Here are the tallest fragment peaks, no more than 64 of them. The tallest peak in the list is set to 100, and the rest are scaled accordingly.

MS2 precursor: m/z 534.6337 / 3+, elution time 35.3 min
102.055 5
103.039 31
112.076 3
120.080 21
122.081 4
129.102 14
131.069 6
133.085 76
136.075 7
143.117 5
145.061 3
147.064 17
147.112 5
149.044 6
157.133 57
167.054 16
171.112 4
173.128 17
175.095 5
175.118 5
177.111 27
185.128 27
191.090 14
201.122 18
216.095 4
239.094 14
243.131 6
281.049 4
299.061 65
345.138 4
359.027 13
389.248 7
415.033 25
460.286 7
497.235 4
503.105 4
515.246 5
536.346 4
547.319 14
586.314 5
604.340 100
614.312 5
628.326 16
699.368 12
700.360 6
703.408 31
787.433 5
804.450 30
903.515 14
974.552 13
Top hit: AIESGAVAVTVGSALTR
Confidence: secure
Alternatives: n/a
Chemical formula: C68H120N20O24 | Bonds covered: 10 of 16 | Source protein: Putative N-acetylmannosamine-6-phosphate 2-epimerase (nanE, Q9KR62) | Residues whose order the peaks leave open: A1-I2, E3-V7, L15-T16
Marked peaks:
102.055 5 Imm-E
103.039 31 unassigned
112.076 3 unassigned
120.080 21 unassigned
122.081 4 unassigned
129.102 14 unassigned
131.069 6 unassigned
133.085 76 unassigned
136.075 7 unassigned
143.117 5 internal AV-CO
145.061 3 internal SG
147.064 17 unassigned
147.112 5 unassigned
149.044 6 unassigned
157.133 57 a2
167.054 16 unassigned
171.112 4 internal AV
173.128 17 internal VT-CO
175.095 5 unassigned
175.118 5 y1
177.111 27 unassigned
185.128 27 b2
191.090 14 unassigned
201.122 18 internal VT
216.095 4 internal SGA
239.094 14 unassigned
243.131 6 internal IE
281.049 4 unassigned
299.061 65 unassigned
345.138 4 internal ESGA
359.027 13 unassigned
389.248 7 y3
415.033 25 unassigned
460.286 7 y4
497.235 4 unassigned
503.105 4 unassigned
515.246 5 unassigned
536.346 4 unassigned
547.319 14 y5
586.314 5 unassigned
604.340 100 y6
614.312 5 unassigned
628.326 16 b7
699.368 12 b8
700.360 6 unassigned
703.408 31 y7
787.433 5 y8-NH3
804.450 30 y8
903.515 14 y9
974.552 13 y10

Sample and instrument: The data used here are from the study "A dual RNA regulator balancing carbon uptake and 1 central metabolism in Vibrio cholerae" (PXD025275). Species of origin: Vibrio cholerae O1 biovar El Tor str. N16961. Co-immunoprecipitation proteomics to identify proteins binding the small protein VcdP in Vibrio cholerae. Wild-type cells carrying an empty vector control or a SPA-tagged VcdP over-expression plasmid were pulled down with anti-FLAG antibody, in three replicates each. The sample: material: cell lysate immunoprecipitate; genotype: wild type with SPA-tagged vcdP over-expression plasmid; treatment: anti-FLAG pull-down; medium: LB; time: mid-log phase. Digestion protease: trypsin. MS/MS on Q Exactive Plus, fragmentation by HCD.